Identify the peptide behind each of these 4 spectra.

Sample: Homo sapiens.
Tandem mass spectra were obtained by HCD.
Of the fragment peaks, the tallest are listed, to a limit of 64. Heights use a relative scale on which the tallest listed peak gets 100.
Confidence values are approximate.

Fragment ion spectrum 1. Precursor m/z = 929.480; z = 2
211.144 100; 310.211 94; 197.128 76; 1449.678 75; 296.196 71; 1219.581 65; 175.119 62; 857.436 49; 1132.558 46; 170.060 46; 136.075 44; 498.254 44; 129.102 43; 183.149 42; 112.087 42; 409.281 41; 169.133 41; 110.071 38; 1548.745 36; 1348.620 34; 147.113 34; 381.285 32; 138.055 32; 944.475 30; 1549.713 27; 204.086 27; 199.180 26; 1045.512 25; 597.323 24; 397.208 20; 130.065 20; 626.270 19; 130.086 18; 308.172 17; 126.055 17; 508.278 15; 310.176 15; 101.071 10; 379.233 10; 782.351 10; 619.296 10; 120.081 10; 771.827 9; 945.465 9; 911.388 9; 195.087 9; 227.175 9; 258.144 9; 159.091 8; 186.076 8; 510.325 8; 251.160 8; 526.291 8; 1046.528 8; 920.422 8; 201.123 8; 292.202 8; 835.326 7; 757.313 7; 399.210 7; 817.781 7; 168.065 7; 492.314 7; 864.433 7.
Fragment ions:
m/z 211.14: b2
m/z 310.21: b3
m/z 197.13: PV internal
m/z 1449.68: y13
m/z 296.20: PVV internal
m/z 1219.58: y11
m/z 857.44: y7
m/z 1132.56: y10
m/z 136.08: immonium Y
m/z 498.25: y4
m/z 129.10: y1-H2O
m/z 183.15: a2
m/z 409.28: b4
m/z 169.13: PV-CO internal
m/z 1548.75: y14
m/z 1348.62: y12
m/z 147.11: y1
m/z 381.29: a4
m/z 944.48: y8
m/z 1045.51: y9
m/z 597.32: y5
m/z 397.21: y3
m/z 130.09: y1-NH3
m/z 310.18: y2
m/z 510.33: b5
m/z 201.12: VT internal
m/z 292.20: b3-H2O
m/z 492.31: b5-H2O
m/z 864.43: y16-NH3++
Leading candidate: LPVVTESSTSPYVTSYK (confidence 99%)
Taxon: Homo sapiens

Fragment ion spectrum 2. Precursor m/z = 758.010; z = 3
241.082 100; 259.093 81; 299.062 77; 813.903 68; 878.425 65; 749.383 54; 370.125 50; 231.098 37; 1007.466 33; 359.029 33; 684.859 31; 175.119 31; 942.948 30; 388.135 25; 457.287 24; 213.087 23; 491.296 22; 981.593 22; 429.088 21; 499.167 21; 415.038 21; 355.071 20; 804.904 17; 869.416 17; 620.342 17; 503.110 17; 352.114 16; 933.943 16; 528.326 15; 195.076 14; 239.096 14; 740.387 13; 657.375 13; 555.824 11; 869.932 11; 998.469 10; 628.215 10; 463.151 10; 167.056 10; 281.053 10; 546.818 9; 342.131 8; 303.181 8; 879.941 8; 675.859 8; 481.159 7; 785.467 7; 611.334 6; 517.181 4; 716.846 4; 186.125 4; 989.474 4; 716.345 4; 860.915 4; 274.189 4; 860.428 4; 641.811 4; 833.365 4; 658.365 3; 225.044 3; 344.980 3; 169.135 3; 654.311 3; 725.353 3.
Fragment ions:
m/z 241.08: b2-H2O
m/z 259.09: b2
m/z 813.90: y14++
m/z 878.43: y15++
m/z 749.38: y13++
m/z 370.13: b3-H2O
m/z 231.10: a2
m/z 1007.47: y17++
m/z 684.86: y12++
m/z 175.12: y1
m/z 942.95: y16++
m/z 388.14: b3
m/z 457.29: y4
m/z 491.30: y9++
m/z 981.59: y9
m/z 499.17: b4-H2O
m/z 804.90: y14-H2O++
m/z 869.42: y15-H2O++
m/z 620.34: y11++
m/z 933.94: y16-H2O++
m/z 528.33: y5
m/z 740.39: y13-H2O++
m/z 657.38: y6
m/z 555.82: y10++
m/z 998.47: y17-H2O++
m/z 628.22: b5-H2O
m/z 546.82: y10-H2O++
m/z 675.86: y12-H2O++
m/z 785.47: y7
m/z 611.33: y11-H2O++
m/z 517.18: b4
m/z 186.13: GK internal
Leading candidate: EEEEEEEEEEPVKEAPGKR (confidence 99%)
Taxon: Homo sapiens

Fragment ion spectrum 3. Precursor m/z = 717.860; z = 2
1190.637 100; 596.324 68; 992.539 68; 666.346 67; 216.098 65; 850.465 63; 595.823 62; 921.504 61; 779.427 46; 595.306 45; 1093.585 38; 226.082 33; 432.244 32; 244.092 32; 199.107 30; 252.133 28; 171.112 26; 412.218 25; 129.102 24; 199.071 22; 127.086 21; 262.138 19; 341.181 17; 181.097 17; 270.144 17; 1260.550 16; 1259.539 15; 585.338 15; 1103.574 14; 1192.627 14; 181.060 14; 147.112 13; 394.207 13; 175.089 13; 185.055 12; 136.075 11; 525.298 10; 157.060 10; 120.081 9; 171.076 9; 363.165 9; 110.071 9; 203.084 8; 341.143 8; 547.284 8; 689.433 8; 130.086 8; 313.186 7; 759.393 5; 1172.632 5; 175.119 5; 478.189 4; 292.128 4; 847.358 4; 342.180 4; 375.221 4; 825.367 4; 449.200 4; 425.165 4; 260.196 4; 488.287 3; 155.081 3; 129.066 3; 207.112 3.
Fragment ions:
m/z 1190.64: y12
m/z 596.32: y12++ iso1
m/z 992.54: y10
m/z 666.35: y6
m/z 216.10: a2
m/z 850.47: y8
m/z 595.82: y12++
m/z 921.50: y9
m/z 779.43: y7
m/z 595.31: y5
m/z 1093.59: y11
m/z 226.08: b2-H2O
m/z 432.24: y4
m/z 244.09: b2
m/z 199.11: PT internal
m/z 252.13: PTA-H2O internal
m/z 171.11: GL internal
m/z 412.22: PTAAA internal
m/z 129.10: y1-H2O
m/z 262.14: y2
m/z 341.18: PTAA internal
m/z 181.10: PT-H2O internal
m/z 270.14: PTA internal
m/z 147.11: y1
m/z 136.08: immonium Y
m/z 525.30: PTAAAL internal
m/z 341.14: b3
m/z 130.09: y1-NH3
m/z 1172.63: y12-H2O
m/z 292.13: AYG internal
m/z 375.22: y3
m/z 449.20: YGLD internal
m/z 425.17: b4-NH3
Leading candidate: NEPTAAALAYGLDK with an M+1 precursor (confidence 90%)

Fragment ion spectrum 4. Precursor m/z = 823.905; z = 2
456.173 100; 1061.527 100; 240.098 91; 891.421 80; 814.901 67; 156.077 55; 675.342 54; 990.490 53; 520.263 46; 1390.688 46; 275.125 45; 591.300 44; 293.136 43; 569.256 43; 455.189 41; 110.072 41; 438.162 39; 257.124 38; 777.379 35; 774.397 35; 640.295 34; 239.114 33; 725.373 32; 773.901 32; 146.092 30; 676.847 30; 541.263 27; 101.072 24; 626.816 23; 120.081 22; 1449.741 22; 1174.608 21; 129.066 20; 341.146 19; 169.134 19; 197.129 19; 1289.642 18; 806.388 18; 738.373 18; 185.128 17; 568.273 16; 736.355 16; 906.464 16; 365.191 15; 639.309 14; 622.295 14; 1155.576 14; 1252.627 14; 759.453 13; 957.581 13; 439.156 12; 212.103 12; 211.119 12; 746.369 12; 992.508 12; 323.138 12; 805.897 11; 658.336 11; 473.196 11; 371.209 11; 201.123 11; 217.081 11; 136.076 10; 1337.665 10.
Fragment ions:
m/z 456.17: b4-NH3
m/z 1061.53: y10
m/z 240.10: b2-NH3
m/z 891.42: y8
m/z 814.90: precursor-H2O++
m/z 156.08: y1
m/z 990.49: y9
m/z 520.26: y5
m/z 1390.69: y13
m/z 275.13: y2-H2O
m/z 591.30: y6
m/z 293.14: y2
m/z 569.26: b5-NH3
m/z 455.19: b4-H2O
m/z 110.07: immonium H
m/z 257.12: b2
m/z 777.38: y7
m/z 640.30: b6-NH3
m/z 239.11: b2-H2O
m/z 101.07: a1
m/z 1174.61: y11
m/z 129.07: AG internal
m/z 341.15: b3-NH3
m/z 1289.64: y12
m/z 738.37: b7-H2O
m/z 185.13: IA internal
m/z 568.27: b5-H2O
m/z 365.19: GGLH internal
m/z 639.31: b6-H2O
m/z 746.37: b14++
m/z 473.20: b4
m/z 217.08: TD internal
Leading candidate: QQTDIAVNWAGGLHH (confidence 99%)
Taxon: Homo sapiens